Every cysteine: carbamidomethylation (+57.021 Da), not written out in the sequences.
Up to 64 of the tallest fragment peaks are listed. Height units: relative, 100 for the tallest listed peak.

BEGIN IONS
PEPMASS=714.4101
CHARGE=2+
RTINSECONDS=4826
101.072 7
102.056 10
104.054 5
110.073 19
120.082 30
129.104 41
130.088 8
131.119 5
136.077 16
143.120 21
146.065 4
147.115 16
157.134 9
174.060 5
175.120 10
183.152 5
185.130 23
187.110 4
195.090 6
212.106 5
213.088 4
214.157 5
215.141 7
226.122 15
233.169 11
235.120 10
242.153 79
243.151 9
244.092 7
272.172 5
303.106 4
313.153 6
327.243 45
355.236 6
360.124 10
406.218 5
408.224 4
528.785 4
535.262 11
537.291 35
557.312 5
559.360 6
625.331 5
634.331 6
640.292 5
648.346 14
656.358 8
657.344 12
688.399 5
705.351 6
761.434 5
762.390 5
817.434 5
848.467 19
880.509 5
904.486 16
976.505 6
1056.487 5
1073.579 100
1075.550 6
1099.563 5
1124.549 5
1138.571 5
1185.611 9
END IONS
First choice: IAGIPQSIIECVK [very strong]
Mods: only the fixed ones | Molecular formula: C63H110N16O19S | Intensity explained: 58% | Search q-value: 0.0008 | Neutral mass: 1426.806 Da
Interpreted peaks: immonium Q 101.072; immonium E 102.056; y(1)-H2O+ 129.104; y(1)-NH3+ 130.088; y(1)+ 147.115; a(2)+ 157.134; b(2)+ 185.130; a(3)+ 214.157; internal PQ 226.122; b(3)+ 242.153; internal PQS 313.153; a(4)+ 327.243; b(4)+ 355.236; y(3)+ 406.218; y(9)-NH3++ 528.785; y(4)+ 535.262; y(9)++ 537.291; y(5)+ 648.346; y(6)+ 761.434; y(7)+ 848.467; y(9)+ 1073.579

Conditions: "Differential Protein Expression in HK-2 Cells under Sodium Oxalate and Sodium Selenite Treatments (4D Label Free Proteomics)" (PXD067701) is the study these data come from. The sample originates from Homo sapiens. Sample details: strain: HK-2; material: cells. Enzymatic digestion was performed using trypsin. Spectra from Q Exactive, fragmentation method HCD.